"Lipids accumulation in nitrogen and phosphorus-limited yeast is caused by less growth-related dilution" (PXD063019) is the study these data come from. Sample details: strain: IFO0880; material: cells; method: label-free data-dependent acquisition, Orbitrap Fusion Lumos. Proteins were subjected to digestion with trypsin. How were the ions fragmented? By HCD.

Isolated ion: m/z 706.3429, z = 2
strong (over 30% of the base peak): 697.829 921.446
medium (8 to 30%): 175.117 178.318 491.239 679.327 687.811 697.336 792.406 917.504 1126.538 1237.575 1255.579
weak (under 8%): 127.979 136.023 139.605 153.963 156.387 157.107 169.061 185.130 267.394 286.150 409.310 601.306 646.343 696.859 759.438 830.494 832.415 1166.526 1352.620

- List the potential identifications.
  REYMVIEMNAR (99%)

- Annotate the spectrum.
  157.107 y1-H2O+, 175.117 y1+, 286.150 b2+, 491.239 y4+, 679.327 b5+, 697.336 p-H2O++, 697.829 p-NH3++, 792.406 b6+, 921.446 b7+, 1126.538 y9+, 1166.526 b9+, 1237.575 b10+, 1255.579 y10+

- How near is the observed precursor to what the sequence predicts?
  The calculated m/z equals 706.3447; accordingly, the error equals -2.5 ppm.

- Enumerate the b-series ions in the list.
  b2, b5, b6, b7, b9 and b10.

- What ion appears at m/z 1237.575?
  Identity of m/z 1237.575: b10+ - the first 10 residues (REYMVIEMNA), charge 1+.

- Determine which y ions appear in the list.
  y1, y4, y9 and y10.